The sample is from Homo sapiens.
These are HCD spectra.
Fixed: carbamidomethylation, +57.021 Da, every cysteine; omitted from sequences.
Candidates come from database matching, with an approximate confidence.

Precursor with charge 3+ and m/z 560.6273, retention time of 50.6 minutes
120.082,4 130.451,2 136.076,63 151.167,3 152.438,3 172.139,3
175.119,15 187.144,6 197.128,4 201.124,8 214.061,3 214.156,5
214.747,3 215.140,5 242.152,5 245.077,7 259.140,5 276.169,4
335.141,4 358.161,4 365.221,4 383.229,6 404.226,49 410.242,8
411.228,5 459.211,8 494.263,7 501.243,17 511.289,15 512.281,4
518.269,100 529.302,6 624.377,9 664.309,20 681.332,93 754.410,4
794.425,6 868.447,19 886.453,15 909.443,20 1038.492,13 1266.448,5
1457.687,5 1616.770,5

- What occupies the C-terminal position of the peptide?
  Arginine [R].

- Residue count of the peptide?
  Residue count: 15.

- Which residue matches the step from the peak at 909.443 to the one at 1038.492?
  Gap of 129.049 observed, consistent with residue mass 129.043 for glutamate (E).

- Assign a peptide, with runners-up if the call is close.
  QLSVTLEDLYNGATR
Chance of being right: 99%
Alternatives: -

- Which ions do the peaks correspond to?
  175.119: y1 | 276.169: y2 | 404.226: y4 | 518.269: y5 | 681.332: y6 | 794.425: y7 | 909.443: y8 | 1038.492: y9 | 242.152: b2 | 529.302: b5 | 886.453: b8 | 259.140: y2-NH3 | 501.243: y5-NH3 | 664.309: y6-NH3 | 410.242: b4-H2O | 411.228: b4-NH3 | 511.289: b5-H2O | 624.377: b6-H2O | 754.410: b7-NH3 | 868.447: b8-H2O | 214.156: a2 | 187.144: internal TL-CO | 197.128: internal TL-H2O | 201.124: internal LS | 215.140: internal TL | 245.077: internal ED | 358.161: internal LED | 459.211: internal TLED | 136.076: imm(Y)

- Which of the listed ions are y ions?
  y1, y2, y4, y5, y6, y7, y8 and y9.